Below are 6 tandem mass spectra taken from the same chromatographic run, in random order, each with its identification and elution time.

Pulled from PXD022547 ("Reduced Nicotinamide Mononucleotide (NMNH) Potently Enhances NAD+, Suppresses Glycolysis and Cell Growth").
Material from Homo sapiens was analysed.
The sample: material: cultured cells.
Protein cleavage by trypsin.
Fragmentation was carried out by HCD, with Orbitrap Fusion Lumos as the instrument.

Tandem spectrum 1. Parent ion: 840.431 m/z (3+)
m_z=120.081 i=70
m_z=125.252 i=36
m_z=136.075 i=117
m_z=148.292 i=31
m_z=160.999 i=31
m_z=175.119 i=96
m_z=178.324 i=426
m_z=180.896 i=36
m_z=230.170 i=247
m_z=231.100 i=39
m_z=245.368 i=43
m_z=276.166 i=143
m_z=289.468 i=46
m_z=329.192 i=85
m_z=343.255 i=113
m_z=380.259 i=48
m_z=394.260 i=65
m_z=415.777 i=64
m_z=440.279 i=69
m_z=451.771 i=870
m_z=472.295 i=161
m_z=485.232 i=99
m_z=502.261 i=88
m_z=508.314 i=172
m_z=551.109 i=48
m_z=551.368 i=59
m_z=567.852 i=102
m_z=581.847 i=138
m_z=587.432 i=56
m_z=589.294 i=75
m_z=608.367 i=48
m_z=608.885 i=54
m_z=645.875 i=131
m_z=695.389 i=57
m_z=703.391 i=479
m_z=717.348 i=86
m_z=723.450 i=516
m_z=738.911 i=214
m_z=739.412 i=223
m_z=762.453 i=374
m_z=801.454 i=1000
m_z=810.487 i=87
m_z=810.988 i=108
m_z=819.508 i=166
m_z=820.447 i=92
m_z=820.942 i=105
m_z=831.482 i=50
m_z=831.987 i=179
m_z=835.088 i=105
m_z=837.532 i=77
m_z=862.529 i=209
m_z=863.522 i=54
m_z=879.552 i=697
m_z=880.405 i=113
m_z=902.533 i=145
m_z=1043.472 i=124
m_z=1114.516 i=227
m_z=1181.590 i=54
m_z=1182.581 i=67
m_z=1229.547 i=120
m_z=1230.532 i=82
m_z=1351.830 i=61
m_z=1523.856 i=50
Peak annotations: 175.119 = y1+, 276.166 = y2+, 502.261 = y4+, 589.294 = y5+, 717.348 = y6+, 880.405 = y7+, 1043.472 = y8+, 1114.516 = y9+, 1229.547 = y10+, 587.432 = b1+, 394.260 = b3++, 902.533 = b4+, 451.771 = b4++, 508.314 = b5++, 581.847 = b6++, 645.875 = b7++, 703.391 = b8++, 738.911 = b9++, 820.447 = b10++, 485.232 = y4-NH3+, 120.081 = immonium F, 136.075 = immonium Y, 230.170 = tag ion, 739.412 = b9++ iso1, 820.942 = b10++ iso1
Rank 1: [TMT6plex]-K[TMT6plex]AEDLFQDAYYQSPETR (confidence 99%)
RT: 59.2 min

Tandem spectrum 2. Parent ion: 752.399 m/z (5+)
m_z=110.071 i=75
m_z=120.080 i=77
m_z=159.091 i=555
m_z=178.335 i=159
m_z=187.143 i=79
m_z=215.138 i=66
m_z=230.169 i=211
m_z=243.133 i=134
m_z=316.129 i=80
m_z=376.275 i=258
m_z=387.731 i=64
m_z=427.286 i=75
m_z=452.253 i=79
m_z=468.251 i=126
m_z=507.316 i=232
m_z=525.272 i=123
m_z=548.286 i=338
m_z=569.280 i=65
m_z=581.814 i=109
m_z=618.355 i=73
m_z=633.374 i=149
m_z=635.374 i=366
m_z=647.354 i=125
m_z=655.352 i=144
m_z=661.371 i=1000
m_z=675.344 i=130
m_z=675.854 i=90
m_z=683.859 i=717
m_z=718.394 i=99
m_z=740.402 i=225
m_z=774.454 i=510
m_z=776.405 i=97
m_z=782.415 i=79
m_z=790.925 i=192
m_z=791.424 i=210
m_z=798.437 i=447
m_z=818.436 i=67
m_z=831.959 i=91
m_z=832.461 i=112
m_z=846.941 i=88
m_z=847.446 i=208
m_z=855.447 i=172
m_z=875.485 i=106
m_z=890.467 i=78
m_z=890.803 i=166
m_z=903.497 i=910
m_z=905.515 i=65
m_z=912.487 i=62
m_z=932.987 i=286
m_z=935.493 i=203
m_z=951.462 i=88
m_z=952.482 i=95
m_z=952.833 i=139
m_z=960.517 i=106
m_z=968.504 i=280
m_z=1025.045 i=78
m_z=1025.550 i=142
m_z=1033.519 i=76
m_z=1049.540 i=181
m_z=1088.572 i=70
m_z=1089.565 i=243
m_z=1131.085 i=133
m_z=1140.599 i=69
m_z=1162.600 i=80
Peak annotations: 376.275 = y1+, 507.316 = y2+, 635.374 = y3+, 798.437 = y4+, 935.493 = y5+, 468.251 = y5++, 1049.540 = y6+, 525.272 = y6++, 581.814 = y7++, 655.352 = y8++, 683.859 = y9++, 740.402 = y10++, 790.925 = y11++, 855.447 = y12++, 890.467 = y19+++, 548.286 = b4+, 661.371 = b5+, 774.454 = b6+, 903.497 = b7+, 831.959 = b11++, 932.987 = b13++, 968.504 = b14++, 1025.045 = b15++, 675.344 = y9-NH3++, 782.415 = y11-NH3++, 846.941 = y12-NH3++, 1131.085 = b17-H2O++, 633.374 = a5+, 187.143 = int(TL-CO), 215.138 = int(TL), 243.133 = int(LE), 316.129 = int(EW), 647.354 = int(SK[TMT6plex]SD), 110.071 = immonium H, 120.080 = immonium F, 159.091 = immonium W, 230.169 = tag ion, 791.424 = y11++ iso1, 832.461 = b11++ iso1, 890.803 = y19+++ iso1, 1025.550 = b15++ iso1
Rank 1: [TMT6plex]-SSSGLLEWESK[TMT6plex]SDALETLGFLNHYQMK[TMT6plex] (confidence 99%)
RT: 93.2 min

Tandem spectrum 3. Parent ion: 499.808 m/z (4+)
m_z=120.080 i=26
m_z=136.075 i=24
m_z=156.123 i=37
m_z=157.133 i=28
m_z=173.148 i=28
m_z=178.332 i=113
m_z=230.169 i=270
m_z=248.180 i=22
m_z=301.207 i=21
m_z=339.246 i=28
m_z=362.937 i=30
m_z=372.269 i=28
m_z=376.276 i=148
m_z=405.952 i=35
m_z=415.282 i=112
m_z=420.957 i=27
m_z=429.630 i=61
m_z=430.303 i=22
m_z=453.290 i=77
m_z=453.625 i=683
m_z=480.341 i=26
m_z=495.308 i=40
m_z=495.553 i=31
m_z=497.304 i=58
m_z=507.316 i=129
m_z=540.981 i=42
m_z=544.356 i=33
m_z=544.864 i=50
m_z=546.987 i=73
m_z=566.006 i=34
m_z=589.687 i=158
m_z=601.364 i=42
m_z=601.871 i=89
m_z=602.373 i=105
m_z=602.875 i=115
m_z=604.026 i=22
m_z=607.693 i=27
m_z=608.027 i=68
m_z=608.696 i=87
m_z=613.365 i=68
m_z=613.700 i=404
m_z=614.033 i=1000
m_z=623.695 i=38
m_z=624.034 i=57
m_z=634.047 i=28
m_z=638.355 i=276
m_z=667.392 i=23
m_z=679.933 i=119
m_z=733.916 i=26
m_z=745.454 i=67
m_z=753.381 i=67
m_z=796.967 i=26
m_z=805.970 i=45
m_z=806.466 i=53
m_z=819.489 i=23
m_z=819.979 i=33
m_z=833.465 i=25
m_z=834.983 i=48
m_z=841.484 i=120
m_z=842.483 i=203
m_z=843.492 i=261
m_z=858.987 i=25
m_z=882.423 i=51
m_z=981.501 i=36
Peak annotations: 376.276 = y1+, 507.316 = y2+, 638.355 = y3+, 753.381 = y4+, 882.423 = y5+, 981.501 = y6+, 566.006 = y8+++, 301.207 = b1+, 339.246 = b3+++, 372.269 = b4+++, 415.282 = b5+++, 679.933 = b6++, 453.625 = b6+++, 745.454 = b7++, 497.304 = b7+++, 540.981 = b8+++, 495.308 = parent-H2O++++, 495.553 = parent-NH3++++, 230.169 = tag ion
Rank 1: [TMT6plex]-AK[TMT6plex]K[TMT6plex]VEDMMK[TMT6plex] (confidence 99%)
RT: 39.4 min

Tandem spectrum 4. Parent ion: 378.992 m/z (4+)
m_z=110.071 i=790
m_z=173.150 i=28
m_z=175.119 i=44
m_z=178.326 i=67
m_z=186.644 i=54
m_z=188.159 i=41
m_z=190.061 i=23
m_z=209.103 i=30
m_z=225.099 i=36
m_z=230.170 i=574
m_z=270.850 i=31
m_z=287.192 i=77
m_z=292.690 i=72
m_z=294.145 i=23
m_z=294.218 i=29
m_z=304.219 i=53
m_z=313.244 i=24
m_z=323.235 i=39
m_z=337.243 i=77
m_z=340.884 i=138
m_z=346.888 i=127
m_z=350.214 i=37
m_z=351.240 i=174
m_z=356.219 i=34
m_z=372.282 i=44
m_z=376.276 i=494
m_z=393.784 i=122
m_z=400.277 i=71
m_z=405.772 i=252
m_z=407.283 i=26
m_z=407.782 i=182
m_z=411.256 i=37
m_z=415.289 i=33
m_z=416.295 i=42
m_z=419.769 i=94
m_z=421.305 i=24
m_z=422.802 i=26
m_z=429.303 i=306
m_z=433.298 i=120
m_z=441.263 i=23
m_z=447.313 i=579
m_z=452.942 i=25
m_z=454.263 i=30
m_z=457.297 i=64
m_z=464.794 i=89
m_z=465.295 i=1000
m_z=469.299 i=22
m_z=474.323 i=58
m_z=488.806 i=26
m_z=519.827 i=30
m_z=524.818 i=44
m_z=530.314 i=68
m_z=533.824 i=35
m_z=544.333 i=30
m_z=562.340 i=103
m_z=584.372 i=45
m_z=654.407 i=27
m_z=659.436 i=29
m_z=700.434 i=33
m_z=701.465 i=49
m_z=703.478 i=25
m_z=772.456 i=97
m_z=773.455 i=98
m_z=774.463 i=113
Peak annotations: 376.276 = y1+, 447.313 = y2+, 584.372 = y3+, 292.690 = y3++, 287.192 = b1+, 400.277 = b2+, 457.297 = b3+, 407.782 = b4++, 465.295 = b5++, 533.824 = b6++, 356.219 = b6+++, 519.827 = y5-H2O++, 524.818 = b6-H2O++, 372.282 = a2+, 429.303 = a3+, 209.103 = int(HA), 415.289 = int(GK[TMT6plex]), 530.314 = int(GK[TMT6plex]D), 110.071 = immonium H, 230.170 = tag ion
Rank 1: [TMT6plex]-GIGK[TMT6plex]DHAK[TMT6plex] (confidence 99%)
RT: 24.1 min

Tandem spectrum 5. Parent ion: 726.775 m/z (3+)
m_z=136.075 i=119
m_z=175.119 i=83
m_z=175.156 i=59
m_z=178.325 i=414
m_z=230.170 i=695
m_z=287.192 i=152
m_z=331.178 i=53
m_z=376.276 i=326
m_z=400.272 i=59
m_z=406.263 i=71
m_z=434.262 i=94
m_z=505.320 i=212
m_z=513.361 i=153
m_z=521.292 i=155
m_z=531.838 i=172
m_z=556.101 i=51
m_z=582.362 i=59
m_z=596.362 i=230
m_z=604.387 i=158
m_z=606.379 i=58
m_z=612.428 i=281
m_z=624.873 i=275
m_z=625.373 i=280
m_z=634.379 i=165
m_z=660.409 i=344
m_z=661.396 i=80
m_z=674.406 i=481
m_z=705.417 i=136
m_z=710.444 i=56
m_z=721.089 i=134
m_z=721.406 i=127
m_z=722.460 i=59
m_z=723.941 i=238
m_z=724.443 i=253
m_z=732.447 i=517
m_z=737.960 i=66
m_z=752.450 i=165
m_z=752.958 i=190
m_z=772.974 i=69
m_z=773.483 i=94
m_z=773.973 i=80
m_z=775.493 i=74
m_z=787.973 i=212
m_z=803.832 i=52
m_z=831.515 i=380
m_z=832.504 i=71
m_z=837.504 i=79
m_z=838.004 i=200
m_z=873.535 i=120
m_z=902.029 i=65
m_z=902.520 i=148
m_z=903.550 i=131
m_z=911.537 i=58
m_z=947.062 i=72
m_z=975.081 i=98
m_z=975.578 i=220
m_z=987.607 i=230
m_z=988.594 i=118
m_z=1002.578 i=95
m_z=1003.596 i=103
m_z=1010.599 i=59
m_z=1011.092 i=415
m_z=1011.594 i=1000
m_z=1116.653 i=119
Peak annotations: 376.276 = y1+, 505.320 = y2+, 604.387 = y3+, 732.447 = y5+, 831.515 = y6+, 987.607 = y8+, 1116.653 = y9+, 772.974 = y11++, 582.362 = y13+++, 287.192 = b1+, 434.262 = b2+, 521.292 = b3+, 634.379 = b4+, 705.417 = b5+, 531.838 = b6++, 596.362 = b7++, 624.873 = b8++, 674.406 = b9++, 723.941 = b10++, 752.450 = b11++, 787.973 = b12++, 837.504 = b13++, 902.029 = b14++, 406.263 = a2+, 606.379 = a4+, 230.170 = tag ion, 625.373 = b8++ iso1, 724.443 = b10++ iso1, 752.958 = b11++ iso1
Rank 1: [TMT6plex]-GFSIAK[TMT6plex]EGVVGAVEK[TMT6plex] (confidence 99%)
RT: 61.7 min

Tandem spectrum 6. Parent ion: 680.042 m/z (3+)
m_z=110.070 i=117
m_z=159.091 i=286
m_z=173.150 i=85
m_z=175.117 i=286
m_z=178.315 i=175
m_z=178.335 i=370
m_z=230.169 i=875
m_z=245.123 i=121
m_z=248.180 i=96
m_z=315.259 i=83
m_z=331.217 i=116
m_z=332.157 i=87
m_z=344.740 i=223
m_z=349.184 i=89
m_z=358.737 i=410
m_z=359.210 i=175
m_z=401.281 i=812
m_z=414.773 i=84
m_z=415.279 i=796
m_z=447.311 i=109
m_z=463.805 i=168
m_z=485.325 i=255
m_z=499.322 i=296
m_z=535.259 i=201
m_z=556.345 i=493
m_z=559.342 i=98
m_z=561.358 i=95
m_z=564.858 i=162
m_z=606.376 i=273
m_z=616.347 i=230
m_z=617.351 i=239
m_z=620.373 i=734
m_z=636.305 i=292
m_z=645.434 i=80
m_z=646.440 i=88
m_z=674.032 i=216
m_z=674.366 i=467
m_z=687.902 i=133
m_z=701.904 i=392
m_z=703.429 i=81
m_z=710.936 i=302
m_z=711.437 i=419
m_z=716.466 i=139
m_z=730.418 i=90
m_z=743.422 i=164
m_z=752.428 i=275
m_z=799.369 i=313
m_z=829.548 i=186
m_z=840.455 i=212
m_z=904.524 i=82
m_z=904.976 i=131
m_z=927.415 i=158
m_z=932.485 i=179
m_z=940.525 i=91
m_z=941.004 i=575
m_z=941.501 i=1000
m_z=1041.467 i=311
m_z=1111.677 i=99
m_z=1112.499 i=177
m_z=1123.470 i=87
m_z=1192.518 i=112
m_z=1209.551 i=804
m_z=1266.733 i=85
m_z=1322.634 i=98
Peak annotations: 175.117 = y1+, 349.184 = y3+, 535.259 = y4+, 636.305 = y5+, 799.369 = y6+, 1041.467 = y8+, 1112.499 = y9+, 1209.551 = y10+, 1322.634 = y11+, 840.455 = y12++, 359.210 = b1+, 716.466 = b2+, 358.737 = b2++, 829.548 = b3+, 415.279 = b3++, 463.805 = b4++, 499.322 = b5++, 1111.677 = b6+, 556.345 = b6++, 620.373 = b7++, 701.904 = b8++, 752.428 = b9++, 245.123 = y2-NH3+, 332.157 = y3-NH3+, 743.422 = b9-H2O++, 331.217 = a1+, 674.032 = parent-H2O+++, 674.366 = parent-NH3+++, 159.091 = immonium W, 230.169 = tag ion
Rank 1: [TMT6plex]-EK[TMT6plex]LPANQYTWSSR (confidence 99%)
RT: 42.3 min